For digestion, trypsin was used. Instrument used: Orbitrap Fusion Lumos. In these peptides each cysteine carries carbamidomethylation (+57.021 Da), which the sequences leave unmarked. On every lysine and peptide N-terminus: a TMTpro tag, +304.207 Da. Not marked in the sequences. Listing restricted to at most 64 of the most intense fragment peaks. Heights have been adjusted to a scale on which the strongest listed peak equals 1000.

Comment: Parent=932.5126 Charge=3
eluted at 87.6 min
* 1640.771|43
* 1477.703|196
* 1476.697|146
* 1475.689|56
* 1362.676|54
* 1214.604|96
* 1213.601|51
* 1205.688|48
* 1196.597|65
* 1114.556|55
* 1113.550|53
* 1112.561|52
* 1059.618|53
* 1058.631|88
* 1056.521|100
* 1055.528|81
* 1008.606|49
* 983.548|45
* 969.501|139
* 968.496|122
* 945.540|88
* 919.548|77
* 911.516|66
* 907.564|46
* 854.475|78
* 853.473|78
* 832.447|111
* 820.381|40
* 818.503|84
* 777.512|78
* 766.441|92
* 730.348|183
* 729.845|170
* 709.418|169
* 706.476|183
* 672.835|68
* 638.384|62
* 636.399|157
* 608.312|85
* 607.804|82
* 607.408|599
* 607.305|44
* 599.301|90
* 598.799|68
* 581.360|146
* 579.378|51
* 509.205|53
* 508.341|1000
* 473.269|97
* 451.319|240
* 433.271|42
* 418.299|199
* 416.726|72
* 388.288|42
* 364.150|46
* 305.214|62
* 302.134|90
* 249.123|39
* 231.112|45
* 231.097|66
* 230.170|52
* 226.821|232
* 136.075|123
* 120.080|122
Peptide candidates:
1. QEGNVILFIDELHTM(ox)VGAGK 99%
PTMs: oxidation on M15; Elemental formula: C112[13C]14H205N27[15N]4O37S; Precursor mass error: -0.9 ppm; Cleavages seen: 8 of 19; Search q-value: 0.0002; Observed mass: 2794.516 Da; Residues the ladder does not order: E2-V5, I6-F8, I9-H13, T14-V16
Identified fragments:
508.341 → y2
451.319 → y1
636.399 → y4
120.080 → immonium F
832.447 → b5
818.503 → y6-CH4SO
919.548 → y7-CH4SO
305.214 → intact tag
579.378 → y3
1205.688 → b8
983.548 → y7
433.271 → b1
Likely also present: LYGAGSDSGTFDYFTEAVVGK/3 at m/z 931.48, with b2 581.360, y3 607.408, b3 638.384, y4 706.476, b4 709.418, b5 766.441, y5 777.512, b6 853.473, b7 968.496, b8 1055.528, b10 1213.601, b12 1475.689